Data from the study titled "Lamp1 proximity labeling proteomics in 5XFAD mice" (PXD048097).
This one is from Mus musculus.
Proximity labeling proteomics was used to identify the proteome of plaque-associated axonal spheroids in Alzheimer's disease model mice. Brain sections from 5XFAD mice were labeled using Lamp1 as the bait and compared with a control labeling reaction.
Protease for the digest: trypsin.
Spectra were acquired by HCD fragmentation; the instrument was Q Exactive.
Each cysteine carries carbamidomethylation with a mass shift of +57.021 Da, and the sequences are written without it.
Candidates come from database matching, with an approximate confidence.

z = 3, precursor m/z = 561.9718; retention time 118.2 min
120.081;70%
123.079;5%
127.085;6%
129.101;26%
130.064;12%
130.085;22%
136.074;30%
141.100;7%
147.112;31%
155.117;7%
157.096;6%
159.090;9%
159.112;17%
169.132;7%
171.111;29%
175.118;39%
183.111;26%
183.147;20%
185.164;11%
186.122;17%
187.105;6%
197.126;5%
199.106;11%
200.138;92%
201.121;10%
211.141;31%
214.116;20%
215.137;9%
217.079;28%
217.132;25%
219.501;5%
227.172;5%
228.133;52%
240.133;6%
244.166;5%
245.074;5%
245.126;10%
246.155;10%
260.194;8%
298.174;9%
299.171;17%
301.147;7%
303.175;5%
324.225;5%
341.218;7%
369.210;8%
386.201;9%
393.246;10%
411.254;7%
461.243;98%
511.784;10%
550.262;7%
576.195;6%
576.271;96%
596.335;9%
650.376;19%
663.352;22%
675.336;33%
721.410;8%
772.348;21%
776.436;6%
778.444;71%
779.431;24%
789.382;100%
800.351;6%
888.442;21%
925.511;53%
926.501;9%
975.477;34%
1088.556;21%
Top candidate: NLASPLLSVNVDGTQR 99%
Formula: C71H122N22O25
Intensity explained: 62%
Backbone bonds with an ion: 12 of 15
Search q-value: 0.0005
Taxon: Mus musculus
Order not fixed by the main ion series: N1-L2, P5-L6, G13-T14
Ions assigned: {"y1": 175.118, "y2": 303.175, "y4": 461.243, "y5": 576.271, "y6": 675.336, "y7": 789.382, "y8": 888.442, "y9": 975.477, "y10": 1088.556, "b2": 228.133, "b3": 299.171, "b4": 386.201, "b6": 596.335, "y7-NH3": 772.348, "b8-H2O": 778.444, "b8-NH3": 779.431, "a2": 200.138, "SV-CO internal": 159.112, "LS-H2O internal": 183.111, "PL-CO internal": 183.147, "VN-CO internal": 186.122, "SV internal": 187.105, "LS internal": 201.121, "PL internal": 211.141, "VN internal": 214.116, "LL internal": 227.172, "SPL internal": 298.174, "SVN internal": 301.147, "PLL internal": 324.225, "LASP internal": 369.210}